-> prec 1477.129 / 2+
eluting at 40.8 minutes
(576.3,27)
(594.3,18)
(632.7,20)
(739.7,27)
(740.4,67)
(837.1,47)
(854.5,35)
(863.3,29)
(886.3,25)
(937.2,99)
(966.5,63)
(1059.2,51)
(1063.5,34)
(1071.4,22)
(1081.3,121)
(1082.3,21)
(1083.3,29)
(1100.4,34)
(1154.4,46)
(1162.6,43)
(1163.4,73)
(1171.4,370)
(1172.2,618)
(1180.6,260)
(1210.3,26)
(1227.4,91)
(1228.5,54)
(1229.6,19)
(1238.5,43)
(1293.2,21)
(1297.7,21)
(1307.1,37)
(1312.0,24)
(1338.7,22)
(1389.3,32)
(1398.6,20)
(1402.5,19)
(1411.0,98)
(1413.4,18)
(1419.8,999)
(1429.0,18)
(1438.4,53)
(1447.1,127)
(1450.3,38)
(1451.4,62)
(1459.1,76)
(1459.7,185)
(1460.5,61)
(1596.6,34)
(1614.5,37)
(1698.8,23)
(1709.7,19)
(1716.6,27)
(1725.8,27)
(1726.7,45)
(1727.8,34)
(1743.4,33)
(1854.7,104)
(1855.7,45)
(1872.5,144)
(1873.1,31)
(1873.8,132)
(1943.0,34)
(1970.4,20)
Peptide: DLIHDQDEDEEEEEGQRFYAGGSER
P(correct): 99%
Modified residues: none; Molecular formula: C121H177N35O52; Monoisotopic mass: 2952.2282 Da; Matched intensity: 52%; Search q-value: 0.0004
Matched peaks: y24++ 1419.8, y20-H2O++ 1171.4, y20++ or b19-H2O++ 1180.6, y16 1872.5, b9 1081.3, y16-H2O 1854.7, y16++ 937.2, y24-H2O++ or y24-NH3++ 1411.0, y11 1227.4, b12-NH3 1451.4, y11 iso1 1228.5, b7 837.1, b12-H2O 1450.3, y14 1614.5, y14-H2O 1596.6, y15 1743.4, b10 1210.3, y8 886.3, b9 iso1 1082.3

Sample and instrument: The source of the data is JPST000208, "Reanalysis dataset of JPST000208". Biological source: Homo sapiens. Sample details: material: cultured cells; health: colorectal cancer; mixed cell lines: SW480 (non-metastatic) and SW620 (metastatic). For digestion, trypsin was used. The experiment used LTQ Orbitrap Velos as its mass spectrometer. MS2 resolution: low (0.5 m/z tolerance).